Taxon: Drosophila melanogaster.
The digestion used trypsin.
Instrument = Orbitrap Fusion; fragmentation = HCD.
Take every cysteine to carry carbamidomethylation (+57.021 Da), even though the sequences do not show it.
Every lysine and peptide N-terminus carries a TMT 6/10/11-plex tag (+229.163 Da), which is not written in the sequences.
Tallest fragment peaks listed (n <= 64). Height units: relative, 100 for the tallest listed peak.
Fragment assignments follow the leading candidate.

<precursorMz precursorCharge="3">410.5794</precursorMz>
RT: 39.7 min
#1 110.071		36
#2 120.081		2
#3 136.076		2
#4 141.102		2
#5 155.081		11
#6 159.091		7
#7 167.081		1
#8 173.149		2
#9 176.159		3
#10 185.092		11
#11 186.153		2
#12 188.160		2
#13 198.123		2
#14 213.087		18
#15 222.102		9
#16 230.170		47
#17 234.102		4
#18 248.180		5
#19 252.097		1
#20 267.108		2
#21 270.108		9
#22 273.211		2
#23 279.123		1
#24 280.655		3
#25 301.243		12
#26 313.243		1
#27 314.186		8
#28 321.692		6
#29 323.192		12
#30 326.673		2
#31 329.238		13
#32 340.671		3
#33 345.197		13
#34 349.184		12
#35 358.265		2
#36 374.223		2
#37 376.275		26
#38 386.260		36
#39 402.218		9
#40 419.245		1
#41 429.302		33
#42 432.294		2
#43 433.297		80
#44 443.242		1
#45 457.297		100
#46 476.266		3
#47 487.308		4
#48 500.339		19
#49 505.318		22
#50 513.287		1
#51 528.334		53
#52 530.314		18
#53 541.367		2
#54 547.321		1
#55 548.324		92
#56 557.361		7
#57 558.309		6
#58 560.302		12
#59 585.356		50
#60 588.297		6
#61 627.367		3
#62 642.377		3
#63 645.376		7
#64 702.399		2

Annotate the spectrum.
155.08 (internal-GP) | 185.09 (internal-PD-CO) | 213.09 (internal-PD) | 230.17 (whole tag) | 270.11 (internal-GPD) | 301.24 (a1) | 314.19 (y4-H2O^2) | 323.19 (y4^2) | 329.24 (b1) | 358.27 (a2) | 376.28 (y1) | 386.26 (b2) | 429.30 (a3) | 433.30 (y2) | 457.30 (b3) | 500.34 (a4) | 528.33 (b4) | 530.31 (y3-H2O) | 548.32 (y3) | 557.36 (a5) | 585.36 (b5) | 627.37 (y4-H2O) | 645.38 (y4) | 702.40 (y5)

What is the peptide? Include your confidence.
VGAAGPDGK
How sure: 0.99
Could also be: none found

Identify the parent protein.
Viking, isoform A (vkg, Q9VMV5), residues 593 to 601 (other genes whose proteins hold it: 1).